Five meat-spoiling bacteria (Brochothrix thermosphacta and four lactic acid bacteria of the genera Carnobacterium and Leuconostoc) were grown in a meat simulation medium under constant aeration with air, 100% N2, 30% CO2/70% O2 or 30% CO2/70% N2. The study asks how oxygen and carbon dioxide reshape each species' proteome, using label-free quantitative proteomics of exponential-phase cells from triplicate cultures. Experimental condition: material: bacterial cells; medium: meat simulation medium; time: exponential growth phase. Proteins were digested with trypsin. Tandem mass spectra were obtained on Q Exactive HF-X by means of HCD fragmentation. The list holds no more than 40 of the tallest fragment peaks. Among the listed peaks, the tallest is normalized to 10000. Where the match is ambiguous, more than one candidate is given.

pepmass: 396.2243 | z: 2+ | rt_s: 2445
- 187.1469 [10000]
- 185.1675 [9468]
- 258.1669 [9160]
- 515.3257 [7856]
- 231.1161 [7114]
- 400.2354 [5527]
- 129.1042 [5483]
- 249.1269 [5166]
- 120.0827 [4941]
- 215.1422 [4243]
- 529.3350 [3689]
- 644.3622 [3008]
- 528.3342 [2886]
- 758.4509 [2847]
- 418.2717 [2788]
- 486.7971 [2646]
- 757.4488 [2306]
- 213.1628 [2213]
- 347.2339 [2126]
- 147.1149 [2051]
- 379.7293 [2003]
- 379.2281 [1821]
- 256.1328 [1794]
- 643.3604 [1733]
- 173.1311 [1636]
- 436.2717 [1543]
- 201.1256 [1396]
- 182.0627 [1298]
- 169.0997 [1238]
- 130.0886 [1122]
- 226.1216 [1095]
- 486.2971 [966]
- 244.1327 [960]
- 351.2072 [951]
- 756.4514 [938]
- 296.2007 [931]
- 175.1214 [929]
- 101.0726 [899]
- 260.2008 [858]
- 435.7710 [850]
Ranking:
1. EFPASLK [98%]
Molecular formula: C37H58N8O11
Precursor mass error: +14.6 ppm
Intensity explained: 37%
Cleavages seen: 5 of 6
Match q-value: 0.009
Source protein: Adenylosuccinate synthetase (purA, A0A1D2LGJ9)
Location: 355-361
Species: Brochothrix thermosphacta
Neutral mass: 790.434 Da
Fragment matches: F immonium (120.0827) | y1-18 (129.1042) | y1-17 (130.0886) | y1 (147.1149) | y4-17^2 (201.1256) | a2 (249.1269) | int PAS (256.1328) | y5^2 (258.1669) | y2 (260.2008) | y3 (347.2339) | y4 (418.2717) | y5 (515.3257)
Likely also present: LVTLLDKPAGR [z=3] - y1 (175.1214) | b2 (213.1628) | y4 (400.2354) | y5 (528.3342) | y6 (643.3604) | y7 (756.4514)